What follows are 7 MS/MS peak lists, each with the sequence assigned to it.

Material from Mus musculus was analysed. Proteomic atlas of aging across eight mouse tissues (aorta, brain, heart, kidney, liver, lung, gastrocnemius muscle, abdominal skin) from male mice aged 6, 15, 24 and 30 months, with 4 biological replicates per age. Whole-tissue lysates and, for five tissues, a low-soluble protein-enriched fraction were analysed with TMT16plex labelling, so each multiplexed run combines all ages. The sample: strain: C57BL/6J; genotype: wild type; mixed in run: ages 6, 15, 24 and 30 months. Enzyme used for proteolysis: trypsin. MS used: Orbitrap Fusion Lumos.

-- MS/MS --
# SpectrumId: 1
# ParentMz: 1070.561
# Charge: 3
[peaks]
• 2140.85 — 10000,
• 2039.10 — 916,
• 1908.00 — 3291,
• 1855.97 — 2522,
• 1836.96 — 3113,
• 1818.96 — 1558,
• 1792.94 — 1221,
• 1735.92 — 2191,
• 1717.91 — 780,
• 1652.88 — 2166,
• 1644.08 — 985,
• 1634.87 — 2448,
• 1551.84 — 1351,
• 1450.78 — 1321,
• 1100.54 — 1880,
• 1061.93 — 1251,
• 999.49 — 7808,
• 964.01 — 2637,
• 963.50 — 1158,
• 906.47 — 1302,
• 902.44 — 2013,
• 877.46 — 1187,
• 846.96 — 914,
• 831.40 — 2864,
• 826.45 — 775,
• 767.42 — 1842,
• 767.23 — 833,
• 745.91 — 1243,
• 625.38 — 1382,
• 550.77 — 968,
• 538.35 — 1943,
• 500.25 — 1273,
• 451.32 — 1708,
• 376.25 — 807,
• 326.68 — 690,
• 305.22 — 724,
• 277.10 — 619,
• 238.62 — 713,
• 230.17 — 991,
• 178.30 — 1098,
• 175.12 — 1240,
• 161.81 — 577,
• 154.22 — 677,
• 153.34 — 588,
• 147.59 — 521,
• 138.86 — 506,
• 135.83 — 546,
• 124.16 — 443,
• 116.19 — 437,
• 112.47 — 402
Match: [+304.2071]-AQRPSTTTTTTTTTTALATPAGC[+45.9877]SSK[+304.2071]
Estimated confidence: 90%
Assigned peaks: [(305.22, "cleaved tag"), (376.25, "b1"), (451.32, "y1"), (500.25, "y7^2+"), (538.35, "y2"), (550.77, "y8^2+"), (625.38, "y3"), (767.42, "b12-18^2+"), (831.40, "y5"), (877.46, "b14^2+"), (902.44, "y6"), (963.50, "b16^2+"), (964.01, "b16^2+ iso1"), (999.49, "y7"), (1100.54, "y8"), (1450.78, "b11"), (1551.84, "b12"), (1634.87, "b13-18"), (1652.88, "b13"), (1735.92, "b14-18"), (1836.96, "b15-18"), (1908.00, "b16-18"), (2039.10, "b17")]

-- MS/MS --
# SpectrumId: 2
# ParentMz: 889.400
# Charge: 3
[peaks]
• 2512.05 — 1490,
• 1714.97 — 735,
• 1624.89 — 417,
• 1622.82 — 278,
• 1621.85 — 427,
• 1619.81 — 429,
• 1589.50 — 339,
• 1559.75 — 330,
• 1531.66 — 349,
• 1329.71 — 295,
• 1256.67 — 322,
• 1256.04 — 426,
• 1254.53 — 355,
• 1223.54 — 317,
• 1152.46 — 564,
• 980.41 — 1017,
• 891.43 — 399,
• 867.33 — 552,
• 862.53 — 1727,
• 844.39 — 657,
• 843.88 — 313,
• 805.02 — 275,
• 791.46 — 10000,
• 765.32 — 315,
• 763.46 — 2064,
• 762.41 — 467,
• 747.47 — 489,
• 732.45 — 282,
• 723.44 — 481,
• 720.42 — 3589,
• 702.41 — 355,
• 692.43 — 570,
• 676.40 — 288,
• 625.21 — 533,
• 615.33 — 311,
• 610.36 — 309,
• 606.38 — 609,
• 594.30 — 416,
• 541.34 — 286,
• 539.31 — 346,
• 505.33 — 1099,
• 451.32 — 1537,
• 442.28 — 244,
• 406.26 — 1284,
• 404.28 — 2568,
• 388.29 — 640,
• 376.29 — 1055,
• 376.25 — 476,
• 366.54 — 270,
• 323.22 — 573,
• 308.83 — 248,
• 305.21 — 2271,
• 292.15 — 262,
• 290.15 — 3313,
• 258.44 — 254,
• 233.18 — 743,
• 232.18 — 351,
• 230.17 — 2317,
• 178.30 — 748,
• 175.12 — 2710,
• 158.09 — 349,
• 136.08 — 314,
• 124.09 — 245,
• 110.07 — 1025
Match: [+304.2071]-VNK[+304.2071]EC[+45.9877]C[+45.9877]HGDLLEC[+45.9877]ADDR
Estimated confidence: 90%
Assigned peaks: [(110.07, "imm(H)"), (158.09, "y1-17"), (175.12, "y1"), (290.15, "y2"), (305.21, "cleaved tag"), (376.29, "a1"), (404.28, "b1"), (625.21, "y5"), (676.40, "int(NK[+304.2071]E)"), (843.88, "b9^2+"), (867.33, "y7"), (891.43, "b10-18^2+"), (980.41, "y8"), (1152.46, "y10")]

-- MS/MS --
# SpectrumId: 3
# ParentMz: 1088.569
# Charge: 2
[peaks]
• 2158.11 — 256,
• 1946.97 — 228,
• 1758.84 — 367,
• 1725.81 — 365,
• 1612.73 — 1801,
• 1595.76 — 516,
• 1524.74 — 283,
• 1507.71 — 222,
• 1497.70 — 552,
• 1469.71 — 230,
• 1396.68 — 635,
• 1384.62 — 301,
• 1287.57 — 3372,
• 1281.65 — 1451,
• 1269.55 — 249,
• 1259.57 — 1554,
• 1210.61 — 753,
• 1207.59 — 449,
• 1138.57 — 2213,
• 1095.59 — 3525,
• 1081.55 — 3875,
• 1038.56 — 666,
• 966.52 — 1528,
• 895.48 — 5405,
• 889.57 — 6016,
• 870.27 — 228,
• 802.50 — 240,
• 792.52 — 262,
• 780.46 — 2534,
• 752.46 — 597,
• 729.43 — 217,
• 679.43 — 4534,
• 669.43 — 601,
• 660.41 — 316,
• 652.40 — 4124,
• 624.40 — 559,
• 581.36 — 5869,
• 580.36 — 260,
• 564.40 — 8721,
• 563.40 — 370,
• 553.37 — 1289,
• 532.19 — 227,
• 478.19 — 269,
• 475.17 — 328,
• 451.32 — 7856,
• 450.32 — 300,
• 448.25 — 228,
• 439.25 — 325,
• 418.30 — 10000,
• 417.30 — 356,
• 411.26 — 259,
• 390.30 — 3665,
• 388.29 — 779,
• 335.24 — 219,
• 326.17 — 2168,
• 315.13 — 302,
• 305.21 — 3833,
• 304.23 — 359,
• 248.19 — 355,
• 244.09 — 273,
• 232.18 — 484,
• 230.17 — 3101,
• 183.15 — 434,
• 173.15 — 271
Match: [+304.2071]-LYAQDADGC[+45.9877]PIDIK[+304.2071]
Estimated confidence: 90%
Assigned peaks: [(244.09, "int(QD)"), (305.21, "cleaved tag"), (315.13, "int(AQD)"), (326.17, "int(PID)"), (390.30, "a1"), (418.30, "b1"), (439.25, "int(PIDI)"), (451.32, "y1"), (475.17, "int(C[+45.9877]PID)"), (478.19, "int(YAQD)"), (553.37, "a2"), (564.40, "y2"), (581.36, "b2"), (624.40, "a3"), (652.40, "b3"), (679.43, "y3"), (752.46, "a4"), (780.46, "b4"), (792.52, "y4"), (889.57, "y5"), (895.48, "b5"), (966.52, "b6"), (1038.56, "y6"), (1081.55, "b7"), (1095.59, "y7"), (1138.57, "b8"), (1210.61, "y8"), (1259.57, "a9"), (1269.55, "b9-18"), (1281.65, "y9"), (1287.57, "b9"), (1384.62, "b10"), (1396.68, "y10"), (1469.71, "a11"), (1497.70, "b11"), (1507.71, "y11-17"), (1524.74, "y11"), (1612.73, "b12"), (1725.81, "b13"), (1758.84, "y13")]

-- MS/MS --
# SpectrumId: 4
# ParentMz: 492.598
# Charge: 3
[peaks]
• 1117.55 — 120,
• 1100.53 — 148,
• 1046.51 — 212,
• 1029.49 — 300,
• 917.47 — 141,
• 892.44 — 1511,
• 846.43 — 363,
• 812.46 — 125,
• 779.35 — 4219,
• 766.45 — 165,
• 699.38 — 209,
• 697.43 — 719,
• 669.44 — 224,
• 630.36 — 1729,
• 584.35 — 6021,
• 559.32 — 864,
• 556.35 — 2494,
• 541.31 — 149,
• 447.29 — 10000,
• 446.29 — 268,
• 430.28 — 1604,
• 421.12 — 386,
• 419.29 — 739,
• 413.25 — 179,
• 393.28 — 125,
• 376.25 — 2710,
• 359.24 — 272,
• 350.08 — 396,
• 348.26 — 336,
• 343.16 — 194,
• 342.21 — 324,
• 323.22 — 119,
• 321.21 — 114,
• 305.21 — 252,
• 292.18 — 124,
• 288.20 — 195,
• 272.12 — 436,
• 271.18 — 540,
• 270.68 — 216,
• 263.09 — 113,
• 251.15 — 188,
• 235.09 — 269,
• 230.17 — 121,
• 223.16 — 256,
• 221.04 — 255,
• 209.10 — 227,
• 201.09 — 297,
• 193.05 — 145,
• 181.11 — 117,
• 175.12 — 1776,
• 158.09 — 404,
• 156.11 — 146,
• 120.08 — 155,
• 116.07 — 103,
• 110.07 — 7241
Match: [+304.2071]-AAHLC[+45.9877]AEAALR
Estimated confidence: 90%
Assigned peaks: [(110.07, "imm(H)"), (158.09, "y1-17"), (175.12, "y1"), (181.11, "int(AH-28)"), (193.05, "int(C[+45.9877]A-28)"), (201.09, "int(AE)"), (209.10, "int(AH)"), (221.04, "int(C[+45.9877]A)"), (223.16, "int(HL-28)"), (235.09, "int(LC[+45.9877]-28)"), (251.15, "int(HL)"), (263.09, "int(LC[+45.9877])"), (271.18, "y2-17"), (272.12, "int(AEA)"), (288.20, "y2"), (305.21, "cleaved tag"), (342.21, "y3-17"), (343.16, "int(AEAA)"), (348.26, "a1"), (350.08, "int(C[+45.9877]AE)"), (359.24, "y3"), (376.25, "b1"), (413.25, "y4-17"), (419.29, "a2"), (421.12, "int(C[+45.9877]AEA)"), (430.28, "y4"), (447.29, "b2"), (541.31, "y5-18"), (556.35, "a3"), (559.32, "y5"), (584.35, "b3"), (630.36, "y6"), (669.44, "a4"), (697.43, "b4"), (779.35, "y7"), (846.43, "b5"), (892.44, "y8"), (917.47, "b6"), (1029.49, "y9"), (1046.51, "b7"), (1100.53, "y10"), (1117.55, "b8")]

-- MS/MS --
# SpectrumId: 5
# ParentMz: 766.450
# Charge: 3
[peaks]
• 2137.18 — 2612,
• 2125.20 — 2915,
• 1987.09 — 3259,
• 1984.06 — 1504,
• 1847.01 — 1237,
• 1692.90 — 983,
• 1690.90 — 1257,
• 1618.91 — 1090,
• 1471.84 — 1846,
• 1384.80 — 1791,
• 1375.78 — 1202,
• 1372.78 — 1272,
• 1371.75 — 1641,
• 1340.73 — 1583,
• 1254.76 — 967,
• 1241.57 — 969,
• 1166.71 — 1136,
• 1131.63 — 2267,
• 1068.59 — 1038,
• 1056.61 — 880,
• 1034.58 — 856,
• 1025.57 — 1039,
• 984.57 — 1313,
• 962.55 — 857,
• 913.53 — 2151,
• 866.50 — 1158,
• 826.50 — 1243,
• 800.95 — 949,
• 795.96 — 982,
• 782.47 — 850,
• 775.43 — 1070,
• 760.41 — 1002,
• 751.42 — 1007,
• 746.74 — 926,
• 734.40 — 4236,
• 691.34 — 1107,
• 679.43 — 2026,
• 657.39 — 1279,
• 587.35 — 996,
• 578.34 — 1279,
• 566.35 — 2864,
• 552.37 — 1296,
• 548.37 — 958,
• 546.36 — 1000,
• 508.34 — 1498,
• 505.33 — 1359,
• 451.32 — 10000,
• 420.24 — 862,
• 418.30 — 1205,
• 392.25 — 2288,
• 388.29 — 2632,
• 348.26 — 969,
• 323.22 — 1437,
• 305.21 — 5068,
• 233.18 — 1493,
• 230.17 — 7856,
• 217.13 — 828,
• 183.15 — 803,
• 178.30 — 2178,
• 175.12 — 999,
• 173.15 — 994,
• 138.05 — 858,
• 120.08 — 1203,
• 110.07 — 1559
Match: [TMTpro]-SLNDK[TMTpro]FASFIDK[TMTpro]
Estimated confidence: 99%
Assigned peaks: [(120.08, "imm(F)"), (305.21, "cleaved tag"), (392.25, "b1"), (451.32, "y1"), (505.33, "b2"), (566.35, "y2"), (657.39, "b6^2+"), (679.43, "y3"), (734.40, "b4"), (782.47, "y8^2+"), (800.95, "b9-18^2+"), (826.50, "y4"), (866.50, "b10^2+"), (913.53, "y5"), (984.57, "y6"), (1131.63, "y7"), (1166.71, "b5"), (1384.80, "b7"), (1471.84, "b8"), (1618.91, "b9"), (1847.01, "b11")]

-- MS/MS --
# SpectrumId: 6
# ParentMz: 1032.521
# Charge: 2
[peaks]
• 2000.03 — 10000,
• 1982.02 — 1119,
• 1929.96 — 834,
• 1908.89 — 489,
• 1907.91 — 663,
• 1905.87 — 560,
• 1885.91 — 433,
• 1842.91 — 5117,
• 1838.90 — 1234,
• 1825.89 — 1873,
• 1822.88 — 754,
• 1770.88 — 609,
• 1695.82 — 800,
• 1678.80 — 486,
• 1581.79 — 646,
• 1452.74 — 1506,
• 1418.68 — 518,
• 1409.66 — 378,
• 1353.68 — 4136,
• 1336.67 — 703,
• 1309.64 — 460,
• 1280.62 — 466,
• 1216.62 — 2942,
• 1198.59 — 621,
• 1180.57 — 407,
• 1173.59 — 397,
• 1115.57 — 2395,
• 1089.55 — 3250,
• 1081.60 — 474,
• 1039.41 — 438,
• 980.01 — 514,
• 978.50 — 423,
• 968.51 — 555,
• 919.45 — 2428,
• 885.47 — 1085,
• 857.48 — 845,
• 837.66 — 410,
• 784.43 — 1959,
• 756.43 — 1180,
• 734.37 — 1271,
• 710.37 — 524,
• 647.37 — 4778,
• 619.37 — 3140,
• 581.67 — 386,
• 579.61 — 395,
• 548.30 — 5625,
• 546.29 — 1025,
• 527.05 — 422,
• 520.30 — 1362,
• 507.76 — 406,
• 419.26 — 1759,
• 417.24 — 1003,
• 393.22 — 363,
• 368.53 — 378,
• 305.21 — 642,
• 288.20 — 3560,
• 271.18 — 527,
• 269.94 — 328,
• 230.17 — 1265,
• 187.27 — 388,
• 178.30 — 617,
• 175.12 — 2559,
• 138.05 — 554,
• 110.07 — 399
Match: [TMTpro]-NEVHTM[Oxidation]LGQSTEEIR
Estimated confidence: 99%
Assigned peaks: [(110.07, "imm(H)"), (175.12, "y1"), (271.18, "y2-17"), (288.20, "y2"), (305.21, "cleaved tag"), (417.24, "y3"), (419.26, "b1"), (507.76, "y9-18^2+"), (520.30, "a2"), (546.29, "y4"), (548.30, "b2"), (619.37, "a3"), (647.37, "b3"), (734.37, "y6"), (756.43, "a4"), (784.43, "b4"), (857.48, "a5"), (885.47, "b5"), (919.45, "y8"), (968.51, "b6-64"), (1081.60, "b7-64"), (1115.57, "y10-64"), (1216.62, "y11-64"), (1280.62, "y11"), (1353.68, "y12-64"), (1452.74, "y13-64"), (1581.79, "y14-64")]

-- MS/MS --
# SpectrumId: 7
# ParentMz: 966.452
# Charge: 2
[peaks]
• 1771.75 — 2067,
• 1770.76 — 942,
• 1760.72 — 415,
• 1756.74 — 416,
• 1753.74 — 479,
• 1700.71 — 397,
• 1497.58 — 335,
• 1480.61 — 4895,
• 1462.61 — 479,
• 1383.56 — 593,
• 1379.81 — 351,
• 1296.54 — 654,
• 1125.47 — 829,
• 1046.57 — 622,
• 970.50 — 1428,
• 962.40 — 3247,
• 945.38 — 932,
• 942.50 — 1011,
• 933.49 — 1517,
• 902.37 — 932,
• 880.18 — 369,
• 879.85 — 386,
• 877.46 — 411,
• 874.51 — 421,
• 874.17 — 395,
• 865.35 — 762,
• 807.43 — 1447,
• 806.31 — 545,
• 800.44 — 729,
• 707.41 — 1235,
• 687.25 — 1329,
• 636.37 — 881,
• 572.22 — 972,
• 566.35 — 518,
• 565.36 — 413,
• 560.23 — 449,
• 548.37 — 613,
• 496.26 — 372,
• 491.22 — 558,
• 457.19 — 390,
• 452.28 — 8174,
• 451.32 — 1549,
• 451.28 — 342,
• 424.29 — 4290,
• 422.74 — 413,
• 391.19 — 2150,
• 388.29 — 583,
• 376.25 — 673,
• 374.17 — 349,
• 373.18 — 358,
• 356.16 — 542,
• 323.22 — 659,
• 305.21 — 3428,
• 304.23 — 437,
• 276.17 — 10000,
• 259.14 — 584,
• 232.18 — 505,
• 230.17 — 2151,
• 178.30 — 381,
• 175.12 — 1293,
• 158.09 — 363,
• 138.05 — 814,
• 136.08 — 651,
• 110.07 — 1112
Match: [+304.2071]-FPSGNYPPC[+45.9877]LDDTR
Estimated confidence: 90%
Assigned peaks: [(136.08, "imm(Y)"), (158.09, "y1-17"), (175.12, "y1"), (259.14, "y2-17"), (276.17, "y2"), (305.21, "cleaved tag"), (356.16, "int(PSGN)"), (373.18, "y3-18"), (374.17, "y3-17"), (391.19, "y3"), (424.29, "a1"), (452.28, "b1"), (457.19, "int(PPC[+45.9877]L)"), (572.22, "int(PPC[+45.9877]LD)"), (636.37, "b3"), (687.25, "int(PPC[+45.9877]LDD)"), (807.43, "b5"), (865.35, "y7"), (942.50, "a6"), (945.38, "y8-17"), (962.40, "y8"), (970.50, "b6"), (1125.47, "y9"), (1296.54, "y11"), (1383.56, "y12"), (1462.61, "y13-18"), (1480.61, "y13")]